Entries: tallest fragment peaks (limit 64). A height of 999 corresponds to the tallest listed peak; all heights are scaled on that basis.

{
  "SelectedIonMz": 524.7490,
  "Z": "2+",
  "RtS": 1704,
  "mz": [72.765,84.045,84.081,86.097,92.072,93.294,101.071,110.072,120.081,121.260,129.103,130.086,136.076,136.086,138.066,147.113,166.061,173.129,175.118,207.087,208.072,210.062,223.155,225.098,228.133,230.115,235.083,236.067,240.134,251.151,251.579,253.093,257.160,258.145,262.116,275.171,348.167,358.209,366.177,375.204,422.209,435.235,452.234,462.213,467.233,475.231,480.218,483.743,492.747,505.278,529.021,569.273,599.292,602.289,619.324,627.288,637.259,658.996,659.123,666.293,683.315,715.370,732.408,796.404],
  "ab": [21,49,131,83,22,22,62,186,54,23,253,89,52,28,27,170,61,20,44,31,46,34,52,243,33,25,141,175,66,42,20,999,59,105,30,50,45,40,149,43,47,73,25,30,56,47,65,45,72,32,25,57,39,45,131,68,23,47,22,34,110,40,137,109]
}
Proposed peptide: DHINFM(ox)QK
Estimated confidence: 99%
Modified residues: oxidation on M6 | Elemental formula: C45H69N13O14S | Calculated monoisotopic mass: 1047.4808 Da | Precursor mass error: +2.6 ppm | Explained intensity: 80% | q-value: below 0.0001 | Source protein: Reticulocalbin-3 (calu-1, G5EBH7) | Observed mass: 1047.483 Da | Residues whose order the peaks leave open: none
Ions assigned: 147.113 -> y1 +K; 275.171 -> y2 +Q; 422.209 -> y3 +M(ox); 569.273 -> y4 +F; 683.315 -> y5 +N; 796.404 -> y6 +I; 467.233 -> y7^2 +H; 253.093 -> b2 +DH; 366.177 -> b3 +I; 480.218 -> b4 +N; 627.288 -> b5 +F; 129.103 -> y1-18; 130.086 -> y1-17; 257.160 -> y2-18; 258.145 -> y2-17; 358.209 -> y3-64; 505.278 -> y4-64; 619.324 -> y5-64; 666.293 -> y5-17; 732.408 -> y6-64; 435.235 -> y7-64^2; 235.083 -> b2-18; 348.167 -> b3-18; 462.213 -> b4-18; 225.098 -> a2; 599.292 -> a5; 492.747 -> parent-64^2; 223.155 -> internal HI-28; 228.133 -> internal IN; 251.151 -> internal HI; 262.116 -> internal NF; 375.204 -> internal INF; 84.045 -> imm(Q-17); 84.081 -> imm(K-17); 86.097 -> imm(L/I); 101.071 -> imm(Q); 110.072 -> imm(H); 120.081 -> imm(F)

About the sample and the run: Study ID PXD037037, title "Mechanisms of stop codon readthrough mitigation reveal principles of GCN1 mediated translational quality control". The study covers Caenorhabditis elegans and Homo sapiens. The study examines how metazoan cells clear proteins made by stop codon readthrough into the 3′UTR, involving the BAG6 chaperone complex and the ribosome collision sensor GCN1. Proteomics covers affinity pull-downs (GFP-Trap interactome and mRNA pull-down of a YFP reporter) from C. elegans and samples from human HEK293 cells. Proteolytic enzyme: trypsin. The mass spectrometer used was Q Exactive HF, with HCD as the fragmentation method.